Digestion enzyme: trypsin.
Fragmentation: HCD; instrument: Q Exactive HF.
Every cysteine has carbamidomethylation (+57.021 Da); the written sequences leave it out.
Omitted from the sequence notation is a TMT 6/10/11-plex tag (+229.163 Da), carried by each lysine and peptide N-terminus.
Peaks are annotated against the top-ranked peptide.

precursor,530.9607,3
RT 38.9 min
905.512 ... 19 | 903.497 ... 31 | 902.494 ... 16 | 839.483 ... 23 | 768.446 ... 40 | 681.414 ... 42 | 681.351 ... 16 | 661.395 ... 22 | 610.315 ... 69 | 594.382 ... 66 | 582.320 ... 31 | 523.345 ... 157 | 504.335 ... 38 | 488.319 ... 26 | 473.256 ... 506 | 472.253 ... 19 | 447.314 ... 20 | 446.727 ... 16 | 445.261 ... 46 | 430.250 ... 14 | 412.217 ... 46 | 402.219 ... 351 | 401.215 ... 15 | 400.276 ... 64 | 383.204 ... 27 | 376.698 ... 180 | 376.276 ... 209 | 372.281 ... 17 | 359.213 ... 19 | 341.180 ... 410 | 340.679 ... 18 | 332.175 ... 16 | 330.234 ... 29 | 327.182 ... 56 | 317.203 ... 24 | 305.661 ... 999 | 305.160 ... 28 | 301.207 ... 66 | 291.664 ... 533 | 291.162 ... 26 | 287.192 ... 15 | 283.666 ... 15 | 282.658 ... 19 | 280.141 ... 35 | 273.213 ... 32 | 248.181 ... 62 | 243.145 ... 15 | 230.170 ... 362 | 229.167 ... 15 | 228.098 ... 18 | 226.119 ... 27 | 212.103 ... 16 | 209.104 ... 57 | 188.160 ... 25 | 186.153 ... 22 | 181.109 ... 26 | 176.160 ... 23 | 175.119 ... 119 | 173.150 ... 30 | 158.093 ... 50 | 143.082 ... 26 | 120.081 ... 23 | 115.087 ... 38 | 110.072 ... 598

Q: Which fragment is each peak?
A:
110.072 → immonium H
115.087 → int AA-CO
120.081 → immonium F
143.082 → int AA
181.109 → int AH-CO
209.104 → int AH
230.170 → cleaved tag
280.141 → int AHA
287.192 → b1+
305.661 → b4++
332.175 → b5-H2O++
341.180 → b5++
376.276 → y1+
376.698 → b6++
402.219 → b2+
412.217 → b7++
445.261 → a3+
446.727 → b8-H2O++
473.256 → b3+
523.345 → y2+
582.320 → a4+
594.382 → y3+
610.315 → b4+
681.351 → b5+
681.414 → y4+
768.446 → y5+
839.483 → y6+

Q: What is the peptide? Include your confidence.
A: GDAHAAASSAFK
Certainty: high

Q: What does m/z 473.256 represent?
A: m/z 473.256 = b3+; the first 3 residues (GDA), charge 1+.

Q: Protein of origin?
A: Uncharacterized protein (EHUX00137_LOCUS11563, A0A7S3S166), residues 193 to 204 (other genes whose proteins hold it: 3).

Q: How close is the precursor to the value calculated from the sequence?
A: Since the calculated m/z is 530.9595, the error works out to +2.2 ppm.